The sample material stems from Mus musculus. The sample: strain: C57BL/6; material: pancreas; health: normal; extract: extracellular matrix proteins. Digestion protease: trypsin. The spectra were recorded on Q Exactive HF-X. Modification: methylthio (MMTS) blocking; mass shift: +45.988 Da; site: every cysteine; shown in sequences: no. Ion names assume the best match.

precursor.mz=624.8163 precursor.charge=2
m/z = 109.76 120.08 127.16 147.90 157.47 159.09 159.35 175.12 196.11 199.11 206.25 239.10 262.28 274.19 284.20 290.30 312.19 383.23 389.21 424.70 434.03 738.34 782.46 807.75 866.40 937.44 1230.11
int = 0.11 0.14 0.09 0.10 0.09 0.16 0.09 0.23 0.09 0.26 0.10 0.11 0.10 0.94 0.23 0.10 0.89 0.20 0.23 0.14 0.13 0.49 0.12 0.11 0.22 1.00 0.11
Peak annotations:
* 175.12 = y1 +R
* 274.19 = y2 +V
* 389.21 = y3 +D
* 738.34 = y6 +FSD
* 866.40 = y7 +Q
* 937.44 = y8 +A
* 199.11 = b2 +(+27.99)-VA
* 312.19 = b3 +I
* 383.23 = b4 +A
* 424.70 = y7-H2O++
* 284.20 = a3
* 120.08 = immonium F
Possible identities:
#1 (+27.99)-VAIAQFSDDVR, probable, 90%
Monoisotopic mass: 1247.6146 Da
Mass error: +2.7 ppm
Matched intensity: 75%
Bonds covered: 7 of 10
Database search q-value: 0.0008
Protein match: Collagen alpha-3(VI) chain (Col6a3, E9PWQ3)
Location: 874-884
Protein's organism: Mus musculus